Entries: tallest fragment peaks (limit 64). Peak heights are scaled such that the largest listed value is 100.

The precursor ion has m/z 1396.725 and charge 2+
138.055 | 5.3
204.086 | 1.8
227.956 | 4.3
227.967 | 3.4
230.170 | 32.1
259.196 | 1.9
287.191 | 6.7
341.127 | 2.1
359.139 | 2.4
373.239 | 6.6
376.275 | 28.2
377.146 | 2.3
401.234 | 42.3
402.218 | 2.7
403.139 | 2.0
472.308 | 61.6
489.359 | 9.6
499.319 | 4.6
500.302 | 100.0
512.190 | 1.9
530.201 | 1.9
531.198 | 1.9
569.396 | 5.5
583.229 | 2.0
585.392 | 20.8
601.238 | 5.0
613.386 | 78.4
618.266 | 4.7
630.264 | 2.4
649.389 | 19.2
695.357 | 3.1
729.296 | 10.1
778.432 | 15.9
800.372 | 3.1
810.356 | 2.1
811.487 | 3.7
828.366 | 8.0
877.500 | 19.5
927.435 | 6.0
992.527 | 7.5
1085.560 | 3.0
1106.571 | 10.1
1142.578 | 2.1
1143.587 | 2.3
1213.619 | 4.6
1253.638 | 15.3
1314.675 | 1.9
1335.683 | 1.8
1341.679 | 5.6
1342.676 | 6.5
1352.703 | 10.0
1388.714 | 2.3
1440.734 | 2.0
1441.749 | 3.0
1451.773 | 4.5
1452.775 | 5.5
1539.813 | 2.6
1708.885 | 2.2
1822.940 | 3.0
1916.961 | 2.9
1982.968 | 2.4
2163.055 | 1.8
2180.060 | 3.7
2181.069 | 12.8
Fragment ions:
* 230.170 = tag ion
* 259.196 = a1
* 287.191 = b1
* 341.127 = internal PTC[Carbamidomethyl]-18
* 359.139 = internal PTC[Carbamidomethyl]
* 373.239 = a2
* 376.275 = y1
* 377.146 = internal FND
* 401.234 = b2
* 472.308 = a3
* 489.359 = y2
* 500.302 = b3
* 530.201 = internal PTC[Carbamidomethyl]GGG
* 585.392 = a4
* 613.386 = b4
* 649.389 = y3
* 778.432 = y4
* 811.487 = b6
* 877.500 = y5
* 992.527 = y6
* 1085.560 = b9
* 1106.571 = y7
* 1142.578 = b10
* 1143.587 = b10 iso1
* 1213.619 = b11
* 1253.638 = y8
* 1335.683 = y9-17
* 1341.679 = b12
* 1342.676 = b12 iso1
* 1352.703 = y9
* 1440.734 = b13
* 1441.749 = b13 iso1
* 1451.773 = y10
* 1452.775 = y10 iso1
* 1539.813 = b14
* 2163.055 = y18-17
* 2180.060 = y18
Best candidate: [TMT6plex]-GNVIPTC[Carbamidomethyl]GGGAQVVFNDVEC[Carbamidomethyl]LK[TMT6plex] (0.99)
Monoisotopic mass: 2791.4403 Da
Intensity explained: 84%
Cleavages seen: 18 of 21
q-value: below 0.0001
Organism: Drosophila melanogaster
Precursor neutral mass: 2791.435 Da
Residues whose order the peaks leave open: P5-T6, C7-G9

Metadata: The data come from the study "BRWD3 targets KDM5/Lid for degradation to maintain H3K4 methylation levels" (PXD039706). The biological material was derived from Drosophila melanogaster. The sample: material: embryos; time: 18-24 h after egg laying; extract: anti-HA immunoprecipitation; mixed conditions: BRWD3-HA IP and Oregon-R control IP, 3 replicates each. For digestion, trypsin was used. Instrument used: Orbitrap Fusion. Fragmentation used: HCD.